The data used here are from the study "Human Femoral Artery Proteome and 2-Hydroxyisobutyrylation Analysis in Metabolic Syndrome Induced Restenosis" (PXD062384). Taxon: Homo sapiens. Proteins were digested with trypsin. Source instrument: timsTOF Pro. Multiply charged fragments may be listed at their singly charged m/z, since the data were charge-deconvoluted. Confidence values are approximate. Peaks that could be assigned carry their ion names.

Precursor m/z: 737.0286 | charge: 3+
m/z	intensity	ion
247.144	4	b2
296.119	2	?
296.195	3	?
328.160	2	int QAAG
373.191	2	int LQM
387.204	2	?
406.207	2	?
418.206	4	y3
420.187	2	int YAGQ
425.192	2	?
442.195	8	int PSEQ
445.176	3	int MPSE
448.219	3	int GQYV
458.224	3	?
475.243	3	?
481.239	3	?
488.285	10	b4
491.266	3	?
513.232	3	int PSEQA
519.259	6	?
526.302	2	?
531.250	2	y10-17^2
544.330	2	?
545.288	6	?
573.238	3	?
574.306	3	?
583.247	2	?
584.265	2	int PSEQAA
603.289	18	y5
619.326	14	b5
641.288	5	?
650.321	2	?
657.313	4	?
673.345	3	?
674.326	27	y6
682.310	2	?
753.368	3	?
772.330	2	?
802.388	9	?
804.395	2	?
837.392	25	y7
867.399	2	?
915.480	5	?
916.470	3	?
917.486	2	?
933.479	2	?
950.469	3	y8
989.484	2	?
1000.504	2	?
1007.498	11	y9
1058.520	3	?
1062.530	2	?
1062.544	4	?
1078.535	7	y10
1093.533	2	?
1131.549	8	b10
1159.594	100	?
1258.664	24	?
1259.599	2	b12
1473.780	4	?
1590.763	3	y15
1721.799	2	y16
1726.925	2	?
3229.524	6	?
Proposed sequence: VFLQMPSEQAAGLYAGQYVH
Probability correct: 99%
Formula: C101H149N25O29S
Calculated monoisotopic mass: 2208.0674 Da
Error: -1.5 ppm
Cleavages seen: 10 of 19
Source protein: Collagen alpha-1(VIII) chain (COL8A1, P27658)
Taxon: Homo sapiens
Peptide ends: one end was not made by the enzyme